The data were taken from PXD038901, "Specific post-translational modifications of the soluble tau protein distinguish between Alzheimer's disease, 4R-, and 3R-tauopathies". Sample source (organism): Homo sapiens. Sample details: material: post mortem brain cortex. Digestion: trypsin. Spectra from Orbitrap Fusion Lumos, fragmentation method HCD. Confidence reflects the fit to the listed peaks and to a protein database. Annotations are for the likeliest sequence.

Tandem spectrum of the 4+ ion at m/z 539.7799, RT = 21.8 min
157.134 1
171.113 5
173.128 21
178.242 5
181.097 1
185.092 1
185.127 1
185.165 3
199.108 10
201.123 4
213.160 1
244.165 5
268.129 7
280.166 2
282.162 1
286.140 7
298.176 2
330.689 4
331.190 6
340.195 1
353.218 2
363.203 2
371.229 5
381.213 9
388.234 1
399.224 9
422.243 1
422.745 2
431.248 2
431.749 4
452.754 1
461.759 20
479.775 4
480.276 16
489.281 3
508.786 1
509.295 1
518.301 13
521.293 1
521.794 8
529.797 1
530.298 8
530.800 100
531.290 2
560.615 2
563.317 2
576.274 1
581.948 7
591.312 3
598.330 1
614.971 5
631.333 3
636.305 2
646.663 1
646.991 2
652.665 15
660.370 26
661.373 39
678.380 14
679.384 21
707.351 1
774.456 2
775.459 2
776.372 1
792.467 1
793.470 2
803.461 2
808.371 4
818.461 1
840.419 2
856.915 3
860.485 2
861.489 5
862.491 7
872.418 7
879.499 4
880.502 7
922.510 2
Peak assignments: 244.165: y2 +PK | 636.305: y10²⁺ | 808.371: y13²⁺ +DTQ | 872.418: y14²⁺ +K | 581.948: y14³⁺ | 614.971: y15³⁺ +V | 652.665: y16³⁺ +L | 201.123: b2 +SI | 776.372: y13-CH4SO²⁺ | 840.419: y14-CH4SO²⁺ | 173.128: a2
Peptide: SILVKDTQAMKEM[Oxidation]HFHPK (possible, 55%); or SILVKDTQAM[Oxidation]KEMHFHPK (unlikely, 35%)
Protein match: Pyruvate carboxylase, mitochondrial (PC, P11498); Position in protein: 1086-1103; Taxon: Homo sapiens